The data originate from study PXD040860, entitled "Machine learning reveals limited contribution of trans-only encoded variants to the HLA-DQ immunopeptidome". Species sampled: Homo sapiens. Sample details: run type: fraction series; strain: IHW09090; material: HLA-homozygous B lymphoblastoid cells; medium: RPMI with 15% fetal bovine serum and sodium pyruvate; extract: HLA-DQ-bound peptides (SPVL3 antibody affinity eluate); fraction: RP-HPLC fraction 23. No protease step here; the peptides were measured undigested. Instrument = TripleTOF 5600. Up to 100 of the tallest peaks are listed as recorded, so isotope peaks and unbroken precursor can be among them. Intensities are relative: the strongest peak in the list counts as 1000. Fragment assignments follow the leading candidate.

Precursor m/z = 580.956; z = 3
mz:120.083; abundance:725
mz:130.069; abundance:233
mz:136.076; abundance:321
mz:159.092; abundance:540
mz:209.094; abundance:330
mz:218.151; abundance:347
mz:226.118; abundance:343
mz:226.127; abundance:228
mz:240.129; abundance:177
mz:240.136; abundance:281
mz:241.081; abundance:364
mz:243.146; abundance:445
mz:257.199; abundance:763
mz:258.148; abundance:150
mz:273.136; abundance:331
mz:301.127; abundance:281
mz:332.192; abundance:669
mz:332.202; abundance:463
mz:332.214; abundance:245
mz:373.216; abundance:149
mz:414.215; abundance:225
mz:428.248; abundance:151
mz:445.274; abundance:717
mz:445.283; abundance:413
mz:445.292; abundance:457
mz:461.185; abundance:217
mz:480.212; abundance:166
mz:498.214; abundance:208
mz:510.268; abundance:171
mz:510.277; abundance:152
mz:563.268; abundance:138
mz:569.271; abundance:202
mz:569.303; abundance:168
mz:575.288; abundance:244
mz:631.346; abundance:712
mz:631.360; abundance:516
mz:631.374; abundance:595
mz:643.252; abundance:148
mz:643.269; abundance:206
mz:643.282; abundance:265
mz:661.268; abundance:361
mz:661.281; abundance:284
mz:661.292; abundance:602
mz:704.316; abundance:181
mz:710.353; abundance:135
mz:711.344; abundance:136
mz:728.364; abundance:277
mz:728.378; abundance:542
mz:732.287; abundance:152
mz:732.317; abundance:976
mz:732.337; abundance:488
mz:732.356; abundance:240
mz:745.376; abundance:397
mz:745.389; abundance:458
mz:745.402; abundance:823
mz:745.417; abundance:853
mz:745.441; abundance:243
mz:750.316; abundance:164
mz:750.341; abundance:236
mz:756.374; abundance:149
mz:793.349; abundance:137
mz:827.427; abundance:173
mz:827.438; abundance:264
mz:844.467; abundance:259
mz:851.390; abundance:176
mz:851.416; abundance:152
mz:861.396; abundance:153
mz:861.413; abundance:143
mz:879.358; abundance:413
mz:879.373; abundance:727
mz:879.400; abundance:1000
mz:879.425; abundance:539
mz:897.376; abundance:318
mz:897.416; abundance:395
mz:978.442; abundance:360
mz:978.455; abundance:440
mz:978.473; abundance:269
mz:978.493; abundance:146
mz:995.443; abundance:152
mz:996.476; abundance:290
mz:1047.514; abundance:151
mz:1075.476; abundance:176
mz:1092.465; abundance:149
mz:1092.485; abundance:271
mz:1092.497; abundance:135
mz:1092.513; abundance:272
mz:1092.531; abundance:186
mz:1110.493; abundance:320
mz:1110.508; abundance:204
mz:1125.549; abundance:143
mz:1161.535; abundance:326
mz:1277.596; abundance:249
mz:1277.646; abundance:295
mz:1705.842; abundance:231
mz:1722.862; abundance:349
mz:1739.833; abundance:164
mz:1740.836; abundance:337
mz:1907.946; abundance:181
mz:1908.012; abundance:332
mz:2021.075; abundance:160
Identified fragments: 120.08: immonium F | 136.08: immonium Y | 159.09: immonium W | 218.15: y2 | 241.08: b2-H2O | 332.19: y3 | 414.22: NWI internal | 428.25: y4-NH3 | 445.27: y4 | 498.21: b4-H2O | 510.28: KYAF internal | 575.29: parent-NH3+++ | 631.36: y5 | 661.28: b5-H2O | 728.38: y6-NH3 | 732.32: b6-H2O | 745.40: y6 | 750.34: b6 | 827.44: y7-NH3 | 844.47: y7 | 879.40: b7-H2O | 897.42: b7 | 978.46: b8-H2O | 996.48: b8 | 1092.50: b9-H2O | 1110.51: b9
Plausible peptides: {"EEEKYAFVNWINKA": "99%"}
Modified residues: none; Elemental formula: C81H117N19O24; Calculated mass: 1739.8519 Da; Bond coverage: 7 of 13; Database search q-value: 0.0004; Observed mass: 1739.846 Da; Residues the ladder does not order: E1-A6, K13-A14